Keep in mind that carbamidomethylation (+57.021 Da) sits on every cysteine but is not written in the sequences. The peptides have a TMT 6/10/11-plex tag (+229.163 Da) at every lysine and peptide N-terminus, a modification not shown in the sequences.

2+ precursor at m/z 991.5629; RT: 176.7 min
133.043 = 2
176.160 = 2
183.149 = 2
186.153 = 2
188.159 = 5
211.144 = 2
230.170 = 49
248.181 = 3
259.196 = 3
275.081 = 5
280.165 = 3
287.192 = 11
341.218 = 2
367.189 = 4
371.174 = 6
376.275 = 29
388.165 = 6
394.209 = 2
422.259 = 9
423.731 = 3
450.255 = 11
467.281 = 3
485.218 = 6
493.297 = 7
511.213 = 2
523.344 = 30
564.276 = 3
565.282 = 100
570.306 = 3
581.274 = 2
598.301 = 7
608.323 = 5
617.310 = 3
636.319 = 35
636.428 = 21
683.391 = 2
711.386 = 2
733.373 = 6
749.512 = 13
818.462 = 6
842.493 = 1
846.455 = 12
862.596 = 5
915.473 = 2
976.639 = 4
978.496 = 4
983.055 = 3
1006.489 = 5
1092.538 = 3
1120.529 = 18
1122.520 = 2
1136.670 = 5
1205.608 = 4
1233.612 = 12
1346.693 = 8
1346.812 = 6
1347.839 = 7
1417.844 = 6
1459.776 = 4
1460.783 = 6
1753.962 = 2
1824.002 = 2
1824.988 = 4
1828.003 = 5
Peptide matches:
1) GYDAPLCNLLLFK 99%
Modifications: only the fixed ones
Calculated mass: 1981.1113 Da
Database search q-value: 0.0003
Protein match: Long-chain-fatty-acid--CoA ligase 4 (ACSL4, O60488)
Precursor neutral mass: 1981.111 Da
Order taken from the database: none
Annotated peaks:
m/z 133.043: imm(C(cam))
m/z 183.149: int(PL-28)
m/z 211.144: int(PL)
m/z 230.170: whole tag
m/z 259.196: a1
m/z 275.081: int(CN)
m/z 287.192: b1
m/z 341.218: int(NLL)
m/z 371.174: int(PLC)
m/z 376.275: y1
m/z 388.165: int(LCN)
m/z 422.259: a2
m/z 450.255: b2
m/z 485.218: int(PLCN)
m/z 523.344: y2
m/z 565.282: b3
m/z 598.301: int(PLCNL)
m/z 608.323: a4
m/z 636.319: b4
m/z 636.428: y3
m/z 711.386: int(PLCNLL)
m/z 733.373: b5
m/z 749.512: y4
m/z 818.462: a6
m/z 846.455: b6
m/z 862.596: y5
m/z 976.639: y6
m/z 978.496: a7
m/z 983.055: p-17(2+)
m/z 1006.489: b7
m/z 1092.538: a8
m/z 1120.529: b8
m/z 1136.670: y7
m/z 1233.612: b9
m/z 1346.693: b10
m/z 1346.812: y9
m/z 1417.844: y10
m/z 1459.776: b11
m/z 1460.783: b11 13C

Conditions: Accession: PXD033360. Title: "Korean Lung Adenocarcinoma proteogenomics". The sample was taken from Homo sapiens. Experimental condition: material: lung tissue; clinical group: never-smoker lung adenocarcinoma without EGFR or ALK alteration; extract: tryptic peptides, high-pH reversed-phase fraction, global proteome; fraction: 22. Proteolytic enzyme: trypsin. Fragmentation was carried out by HCD, with Q Exactive as the instrument.